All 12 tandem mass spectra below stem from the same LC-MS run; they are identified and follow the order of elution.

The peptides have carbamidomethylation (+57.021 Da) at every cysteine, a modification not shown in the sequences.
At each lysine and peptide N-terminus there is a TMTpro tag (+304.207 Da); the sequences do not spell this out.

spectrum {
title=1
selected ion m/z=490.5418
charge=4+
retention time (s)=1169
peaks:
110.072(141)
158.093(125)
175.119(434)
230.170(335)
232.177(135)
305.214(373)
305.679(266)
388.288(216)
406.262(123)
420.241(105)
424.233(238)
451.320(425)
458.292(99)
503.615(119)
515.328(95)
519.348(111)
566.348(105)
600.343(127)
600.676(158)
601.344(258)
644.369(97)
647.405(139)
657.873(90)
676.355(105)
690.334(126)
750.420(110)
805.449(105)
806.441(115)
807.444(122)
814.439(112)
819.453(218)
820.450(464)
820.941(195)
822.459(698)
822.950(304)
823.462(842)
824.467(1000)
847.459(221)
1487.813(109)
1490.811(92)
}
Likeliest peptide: RAEADKNDK
Confidence: strong
Also possible: none close
Modifications: only the fixed ones
Formula: C65[13C]21H146N18[15N]6O26
Error: +0.7 ppm
Ion assignments:
* 305.21 = cleaved tag
* 424.23 = b5^2+
* 451.32 = y1
* 503.62 = b8^3+
* 515.33 = b2-NH3
* 566.35 = y2
* 644.37 = b3-NH3
* 847.46 = b5
* 1490.81 = b8-H2O

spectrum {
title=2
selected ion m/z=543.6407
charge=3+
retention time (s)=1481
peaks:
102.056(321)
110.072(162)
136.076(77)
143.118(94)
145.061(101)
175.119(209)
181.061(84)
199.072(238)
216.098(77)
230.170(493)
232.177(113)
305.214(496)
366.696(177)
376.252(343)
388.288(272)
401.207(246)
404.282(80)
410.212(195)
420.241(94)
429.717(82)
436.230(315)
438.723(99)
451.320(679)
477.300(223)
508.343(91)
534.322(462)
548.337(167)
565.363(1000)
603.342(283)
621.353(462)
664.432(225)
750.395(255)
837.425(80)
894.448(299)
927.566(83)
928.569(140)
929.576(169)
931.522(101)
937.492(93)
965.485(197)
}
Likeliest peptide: ATGSESGAVNK
Confidence: very strong
Also possible: none close
Modifications: only the fixed ones
Formula: C56[13C]14H119N15[15N]4O24
Error: -1.5 ppm
Ion assignments:
* 102.06 = imm E
* 145.06 = int. GS
* 216.10 = int. SGA
* 305.21 = cleaved tag
* 376.25 = b1
* 451.32 = y1
* 477.30 = b2
* 534.32 = b3
* 548.34 = y2-NH3
* 565.36 = y2
* 603.34 = b4-H2O
* 621.35 = b4
* 664.43 = y3
* 750.40 = b5
* 837.43 = b6
* 894.45 = b7
* 937.49 = a8
* 965.49 = b8

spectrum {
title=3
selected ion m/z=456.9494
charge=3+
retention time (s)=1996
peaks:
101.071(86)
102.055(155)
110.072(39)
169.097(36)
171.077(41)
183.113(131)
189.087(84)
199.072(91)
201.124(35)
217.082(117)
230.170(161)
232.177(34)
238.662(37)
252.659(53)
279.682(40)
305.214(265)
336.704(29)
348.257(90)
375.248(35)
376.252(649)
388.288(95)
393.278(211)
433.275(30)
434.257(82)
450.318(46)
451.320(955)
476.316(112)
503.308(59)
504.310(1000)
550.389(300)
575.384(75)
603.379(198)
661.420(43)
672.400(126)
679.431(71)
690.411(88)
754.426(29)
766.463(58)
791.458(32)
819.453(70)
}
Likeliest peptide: AQVSEVK
Confidence: very strong
Also possible: none close
Modifications: only the fixed ones
Formula: C48[13C]14H107N11[15N]4O18
Error: -0.4 ppm
Ion assignments:
* 101.07 = imm Q
* 102.06 = imm E
* 189.09 = int. SE-CO
* 199.07 = int. SE-H2O
* 217.08 = int. SE
* 305.21 = cleaved tag
* 348.26 = a1
* 376.25 = b1
* 451.32 = y1
* 476.32 = a2
* 504.31 = b2
* 550.39 = y2
* 575.38 = a3
* 603.38 = b3
* 661.42 = y3-H2O
* 672.40 = b4-H2O
* 679.43 = y3
* 690.41 = b4
* 766.46 = y4
* 791.46 = a5
* 819.45 = b5

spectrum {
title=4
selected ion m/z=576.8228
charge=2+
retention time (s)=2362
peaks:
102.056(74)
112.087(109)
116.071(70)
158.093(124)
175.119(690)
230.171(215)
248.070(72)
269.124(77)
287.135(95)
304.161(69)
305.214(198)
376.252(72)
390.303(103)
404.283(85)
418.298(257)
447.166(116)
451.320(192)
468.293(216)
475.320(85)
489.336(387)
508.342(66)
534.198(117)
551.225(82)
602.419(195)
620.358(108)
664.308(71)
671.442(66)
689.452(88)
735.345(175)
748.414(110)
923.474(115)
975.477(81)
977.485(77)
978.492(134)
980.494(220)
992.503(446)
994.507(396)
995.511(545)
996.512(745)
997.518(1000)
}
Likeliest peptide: LAISCER
Confidence: strong
Also possible: none close
Modifications: only the fixed ones
Formula: C42[13C]7H86N12[15N]2O15S
Error: +1.5 ppm
Ion assignments:
* 102.06 = imm E
* 112.09 = imm R-NH3
* 158.09 = y1-NH3
* 175.12 = y1
* 287.14 = y2-NH3
* 304.16 = y2
* 305.21 = cleaved tag
* 390.30 = a1
* 418.30 = b1
* 447.17 = y3-NH3
* 489.34 = b2
* 534.20 = y4-NH3
* 551.23 = y4
* 602.42 = b3
* 664.31 = y5
* 671.44 = b4-H2O
* 689.45 = b4
* 735.35 = y6

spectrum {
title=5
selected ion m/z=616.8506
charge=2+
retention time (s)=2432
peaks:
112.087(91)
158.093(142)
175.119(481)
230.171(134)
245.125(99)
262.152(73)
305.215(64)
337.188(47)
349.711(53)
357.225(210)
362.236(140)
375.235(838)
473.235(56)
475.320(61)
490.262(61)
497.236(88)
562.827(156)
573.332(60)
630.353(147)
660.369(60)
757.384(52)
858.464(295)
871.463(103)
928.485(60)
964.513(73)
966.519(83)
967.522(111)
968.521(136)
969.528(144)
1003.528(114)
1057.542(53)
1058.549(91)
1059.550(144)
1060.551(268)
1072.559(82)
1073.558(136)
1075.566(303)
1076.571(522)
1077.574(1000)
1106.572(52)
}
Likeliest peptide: GPNGLDLSR
Confidence: very strong
Also possible: none close
Modifications: only the fixed ones
Formula: C46[13C]7H90N14[15N]2O17
Error: +1.7 ppm
Ion assignments:
* 112.09 = imm R-NH3
* 158.09 = y1-NH3
* 175.12 = y1
* 245.13 = y2-NH3
* 262.15 = y2
* 305.22 = cleaved tag
* 357.23 = y3-H2O
* 362.24 = b1
* 375.24 = y3
* 473.24 = y4-NH3
* 490.26 = y4
* 497.24 = int. PNGLD
* 573.33 = b3
* 630.35 = b4
* 660.37 = y6
* 757.38 = y7-NH3
* 858.46 = b6
* 871.46 = y8

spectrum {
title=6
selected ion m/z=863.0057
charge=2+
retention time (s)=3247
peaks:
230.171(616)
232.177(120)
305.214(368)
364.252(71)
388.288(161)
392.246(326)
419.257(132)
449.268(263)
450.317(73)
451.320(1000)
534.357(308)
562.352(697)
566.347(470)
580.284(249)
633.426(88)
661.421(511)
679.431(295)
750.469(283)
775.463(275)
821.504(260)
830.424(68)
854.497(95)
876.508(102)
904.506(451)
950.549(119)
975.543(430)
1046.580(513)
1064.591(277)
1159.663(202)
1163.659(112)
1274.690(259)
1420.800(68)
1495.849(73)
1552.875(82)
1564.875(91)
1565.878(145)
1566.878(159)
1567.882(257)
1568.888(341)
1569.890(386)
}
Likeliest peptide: SGLVNEAAIDK
Confidence: very strong
Also possible: none close
Modifications: only the fixed ones
Formula: C63[13C]14H131N15[15N]4O24
Error: +0.2 ppm
Ion assignments:
* 305.21 = cleaved tag
* 364.25 = a1
* 392.25 = b1
* 449.27 = b2
* 451.32 = y1
* 534.36 = a3
* 562.35 = b3
* 566.35 = y2
* 633.43 = a4
* 661.42 = b4
* 679.43 = y3
* 750.47 = y4
* 775.46 = b5
* 821.50 = y5
* 854.50 = p-NH3^2+
* 876.51 = a6
* 904.51 = b6
* 950.55 = y6
* 975.54 = b7
* 1046.58 = b8
* 1064.59 = y7
* 1159.66 = b9
* 1163.66 = y8
* 1274.69 = b10

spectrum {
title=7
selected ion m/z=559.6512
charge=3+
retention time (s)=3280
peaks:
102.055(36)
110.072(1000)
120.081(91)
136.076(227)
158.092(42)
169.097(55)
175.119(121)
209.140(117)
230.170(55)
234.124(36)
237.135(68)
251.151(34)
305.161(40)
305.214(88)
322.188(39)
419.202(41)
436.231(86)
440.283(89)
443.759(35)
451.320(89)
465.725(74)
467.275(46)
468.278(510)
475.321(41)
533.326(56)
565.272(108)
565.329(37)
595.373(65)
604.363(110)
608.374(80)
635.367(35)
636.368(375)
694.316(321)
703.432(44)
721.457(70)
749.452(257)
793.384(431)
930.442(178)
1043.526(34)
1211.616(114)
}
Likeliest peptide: IDAVESYGSK
Confidence: strong
Also possible: none close
Modifications: only the fixed ones
Formula: C62[13C]14H123N13[15N]4O24
Error: +2.4 ppm
Ion assignments:
* 102.06 = imm E
* 136.08 = imm Y
* 305.21 = cleaved tag
* 451.32 = y1
* 533.33 = b2
* 595.37 = y3
* 604.36 = b3
* 703.43 = b4
Likely co-fragmented peptide: YPALHVEENFR, charge 3, m/z 560.30; its peaks: y1 175.12, y2 322.19, y3 436.23, y4 565.27, b2 565.33, b3 636.37, y5 694.32, b4 749.45, y6 793.38, y7 930.44, y8 1043.53, y10 1211.62

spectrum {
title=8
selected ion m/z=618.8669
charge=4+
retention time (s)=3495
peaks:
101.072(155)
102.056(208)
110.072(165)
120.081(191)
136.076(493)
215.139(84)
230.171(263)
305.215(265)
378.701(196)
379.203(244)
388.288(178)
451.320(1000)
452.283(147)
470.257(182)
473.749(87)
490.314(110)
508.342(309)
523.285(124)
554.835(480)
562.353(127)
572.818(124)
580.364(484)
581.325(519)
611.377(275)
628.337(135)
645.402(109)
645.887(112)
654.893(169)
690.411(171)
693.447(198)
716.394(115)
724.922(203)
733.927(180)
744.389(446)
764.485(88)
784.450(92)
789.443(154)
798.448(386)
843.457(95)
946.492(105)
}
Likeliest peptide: QKNEISASELALEK
Confidence: very strong
Also possible: none close
Modifications: only the fixed ones
Formula: C90[13C]21H189N21[15N]6O34
Error: -1.3 ppm
Ion assignments:
* 101.07 = imm Q
* 102.06 = imm E
* 305.22 = cleaved tag
* 451.32 = y1
* 490.31 = b3^2+
* 554.84 = b4^2+
* 562.35 = y2-H2O
* 580.36 = y2
* 611.38 = b5^2+
* 645.89 = b6-H2O^2+
* 654.89 = b6^2+
* 690.41 = b7^2+
* 693.45 = y3
* 724.92 = b8-H2O^2+
* 733.93 = b8^2+
* 764.49 = y4
* 789.44 = b9-H2O^2+
* 798.45 = b9^2+

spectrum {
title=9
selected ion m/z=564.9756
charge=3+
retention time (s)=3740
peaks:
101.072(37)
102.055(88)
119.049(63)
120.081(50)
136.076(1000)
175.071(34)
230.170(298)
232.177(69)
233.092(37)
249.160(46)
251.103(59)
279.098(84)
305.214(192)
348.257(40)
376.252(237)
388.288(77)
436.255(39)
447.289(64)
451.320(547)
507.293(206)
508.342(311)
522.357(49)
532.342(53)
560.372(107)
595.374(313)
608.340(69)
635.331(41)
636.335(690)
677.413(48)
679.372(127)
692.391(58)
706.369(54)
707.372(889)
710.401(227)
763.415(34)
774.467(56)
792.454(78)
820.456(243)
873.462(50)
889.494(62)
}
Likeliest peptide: AMEALYDSGK
Confidence: very strong
Also possible: none close
Modifications: only the fixed ones
Formula: C62[13C]14H123N13[15N]4O23S
Error: +0.0 ppm
Ion assignments:
* 102.06 = imm E
* 136.08 = imm Y
* 251.10 = int. YD-CO
* 279.10 = int. YD
* 305.21 = cleaved tag
* 348.26 = a1
* 376.25 = b1
* 451.32 = y1
* 507.29 = b2
* 508.34 = y2
* 595.37 = y3
* 608.34 = a3
* 636.34 = b3
* 679.37 = a4
* 692.39 = y4-H2O
* 707.37 = b4
* 710.40 = y4
* 820.46 = b5
* 873.46 = y5

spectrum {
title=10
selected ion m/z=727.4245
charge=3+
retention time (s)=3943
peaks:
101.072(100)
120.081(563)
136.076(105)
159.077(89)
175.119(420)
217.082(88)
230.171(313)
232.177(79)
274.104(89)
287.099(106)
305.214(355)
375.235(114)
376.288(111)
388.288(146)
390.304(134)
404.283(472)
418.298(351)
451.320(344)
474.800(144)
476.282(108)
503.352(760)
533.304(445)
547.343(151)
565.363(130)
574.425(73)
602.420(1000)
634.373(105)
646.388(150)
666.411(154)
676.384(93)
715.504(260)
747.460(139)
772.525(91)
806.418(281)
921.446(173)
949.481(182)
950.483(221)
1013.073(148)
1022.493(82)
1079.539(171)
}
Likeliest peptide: IESLIQEDQNVKR
Confidence: very strong
Also possible: none close
Modifications: only the fixed ones
Formula: C82[13C]14H164N22[15N]4O30
Error: +2.7 ppm
Ion assignments:
* 101.07 = imm Q
* 175.12 = y1
* 305.21 = cleaved tag
* 390.30 = a1
* 418.30 = b1
* 474.80 = y5^2+
* 547.34 = b2
* 634.37 = b3
* 747.46 = b4

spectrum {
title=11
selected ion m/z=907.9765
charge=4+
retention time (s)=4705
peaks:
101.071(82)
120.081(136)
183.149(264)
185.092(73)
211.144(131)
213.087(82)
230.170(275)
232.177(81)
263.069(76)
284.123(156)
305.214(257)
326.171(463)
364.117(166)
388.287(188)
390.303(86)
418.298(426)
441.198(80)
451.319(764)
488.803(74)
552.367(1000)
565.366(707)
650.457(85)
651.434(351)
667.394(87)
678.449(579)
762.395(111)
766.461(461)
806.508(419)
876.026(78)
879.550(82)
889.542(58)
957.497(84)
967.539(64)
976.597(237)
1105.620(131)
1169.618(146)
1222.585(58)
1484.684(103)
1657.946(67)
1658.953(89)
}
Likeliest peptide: LFIQTM[Oxidation]DPADEDKFDFDPLDVTK
Confidence: very strong
Also possible: none close
Modifications: oxidation on M6
Formula: C146[13C]21H257N29[15N]6O51S
Error: -2.0 ppm
Ion assignments:
* 101.07 = imm Q
* 120.08 = imm F
* 183.15 = int. PL-CO
* 185.09 = int. DP-CO
* 211.14 = int. PL
* 213.09 = int. DP
* 263.07 = int. M[Oxidation]D
* 284.12 = int. DPA
* 305.21 = cleaved tag
* 326.17 = int. DPL
* 364.12 = int. TM[Oxidation]D
* 390.30 = a1
* 418.30 = b1
* 441.20 = int. DPLD
* 451.32 = y1
* 488.80 = y6^2+
* 552.37 = y2
* 565.37 = b2
* 650.46 = a3
* 651.43 = y3
* 678.45 = b3
* 766.46 = y4
* 806.51 = b4
* 879.55 = y5
* 889.54 = b5-H2O
* 976.60 = y6
* 1105.62 = b7-CH4SO
* 1169.62 = b7

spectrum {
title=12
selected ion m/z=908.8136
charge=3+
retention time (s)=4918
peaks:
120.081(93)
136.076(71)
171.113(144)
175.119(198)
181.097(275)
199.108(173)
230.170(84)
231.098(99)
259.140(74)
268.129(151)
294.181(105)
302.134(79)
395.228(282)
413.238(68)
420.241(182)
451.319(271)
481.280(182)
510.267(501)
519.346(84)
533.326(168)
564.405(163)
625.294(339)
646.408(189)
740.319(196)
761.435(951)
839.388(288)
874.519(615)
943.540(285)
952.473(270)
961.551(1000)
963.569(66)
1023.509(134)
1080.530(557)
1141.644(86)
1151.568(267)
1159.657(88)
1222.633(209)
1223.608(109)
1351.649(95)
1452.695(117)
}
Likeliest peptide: DLLDISPTLTEAAGAIVDDSFTR
Confidence: very strong
Also possible: none close
Modifications: only the fixed ones
Formula: C113[13C]7H195N27[15N]2O42
Error: -0.0 ppm
Ion assignments:
* 120.08 = imm F
* 171.11 = int. PT-CO
* 175.12 = y1
* 181.10 = int. PT-H2O
* 199.11 = int. PT
* 231.10 = int. TE
* 259.14 = y2-NH3
* 302.13 = int. TEA
* 413.24 = int. PTLT
* 420.24 = b1
* 510.27 = y4
* 533.33 = b2
* 625.29 = y5
* 646.41 = b3
* 740.32 = y6
* 761.44 = b4
* 839.39 = y7
* 874.52 = b5
* 943.54 = b6-H2O
* 952.47 = y8
* 961.55 = b6
* 1023.51 = y9
* 1080.53 = y10
* 1141.64 = b8-H2O
* 1151.57 = y11
* 1159.66 = b8
* 1351.65 = y13
* 1452.70 = y14

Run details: The material is from Arabidopsis thaliana. Digestion enzyme: trypsin. Recorded with HCD fragmentation (instrument: Q Exactive HF).